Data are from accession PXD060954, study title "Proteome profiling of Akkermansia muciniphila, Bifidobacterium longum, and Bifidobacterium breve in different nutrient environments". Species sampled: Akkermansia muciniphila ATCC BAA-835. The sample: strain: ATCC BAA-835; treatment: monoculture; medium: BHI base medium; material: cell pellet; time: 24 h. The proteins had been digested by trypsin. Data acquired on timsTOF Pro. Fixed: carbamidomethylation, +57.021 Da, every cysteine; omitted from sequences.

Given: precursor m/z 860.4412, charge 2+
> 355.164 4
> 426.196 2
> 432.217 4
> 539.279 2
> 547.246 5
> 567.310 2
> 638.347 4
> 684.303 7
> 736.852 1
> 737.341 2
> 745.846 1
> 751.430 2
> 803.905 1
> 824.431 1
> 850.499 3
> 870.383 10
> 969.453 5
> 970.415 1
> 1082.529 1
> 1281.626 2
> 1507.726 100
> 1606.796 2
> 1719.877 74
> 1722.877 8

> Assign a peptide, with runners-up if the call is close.
1. LVPQEALVWHDGAER, 98%

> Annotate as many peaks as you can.
432.217  y4
547.246  y5
684.303  y6
870.383  y7
969.453  y8
1082.529  y9
1507.726  y13
1606.796  y14
803.905  y14(2+)
567.310  b5
638.347  b6
751.430  b7
850.499  b8
745.846  y13-NH3(2+)
1719.877  prec
426.196  internal PQEA
539.279  internal PQEAL

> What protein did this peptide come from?
Heavy metal translocating P-type ATPase (Amuc_0876, B2UQH4), residues 231 to 245.

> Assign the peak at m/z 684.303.
m/z 684.303 corresponds to y6, i.e. the last 6 residues (HDGAER), charge 1+.